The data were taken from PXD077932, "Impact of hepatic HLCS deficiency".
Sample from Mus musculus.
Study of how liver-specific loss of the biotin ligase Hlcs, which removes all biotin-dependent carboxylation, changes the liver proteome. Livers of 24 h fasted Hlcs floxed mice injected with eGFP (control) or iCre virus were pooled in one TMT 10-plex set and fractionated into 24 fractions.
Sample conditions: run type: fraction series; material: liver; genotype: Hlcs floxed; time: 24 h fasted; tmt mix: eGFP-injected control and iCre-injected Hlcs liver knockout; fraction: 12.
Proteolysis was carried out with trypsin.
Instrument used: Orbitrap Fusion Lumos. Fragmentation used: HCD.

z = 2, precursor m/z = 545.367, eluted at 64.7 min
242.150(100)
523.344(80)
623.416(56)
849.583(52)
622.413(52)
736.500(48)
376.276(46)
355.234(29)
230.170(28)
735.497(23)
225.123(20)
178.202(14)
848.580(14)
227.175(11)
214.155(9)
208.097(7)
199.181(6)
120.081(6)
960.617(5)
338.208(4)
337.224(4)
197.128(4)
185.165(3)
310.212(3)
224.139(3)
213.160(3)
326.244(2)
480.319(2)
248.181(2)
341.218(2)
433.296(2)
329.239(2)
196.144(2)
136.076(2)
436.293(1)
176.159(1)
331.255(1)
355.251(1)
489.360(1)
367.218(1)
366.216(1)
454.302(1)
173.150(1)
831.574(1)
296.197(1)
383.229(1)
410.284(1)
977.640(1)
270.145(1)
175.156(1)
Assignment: IQLLVFK[TMT6plex] 99%
Mods: a TMT 6/10/11-plex tag on K7; Molecular formula: C51[13C]4H93N10[15N]O11; Calculated monoisotopic mass: 1088.7161 Da; Backbone bonds with an ion: 5 of 6; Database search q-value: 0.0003; Measured neutral mass: 1088.719 Da; Residues the ladder does not order: I1-Q2
What each peak is:
b2 242.150
y2 523.344
y3 622.413
y1 376.276
b3 355.234
whole tag 230.170
y4 735.497
b2-NH3 225.123
y5 848.580
int. LL 227.175
a2 214.155
int. LL-CO 199.181
imm F 120.081
b3-NH3 338.208
b3-H2O 337.224
int. LV-CO 185.165
b2-H2O 224.139
int. LV 213.160
int. LLV 326.244
int. QLLV 454.302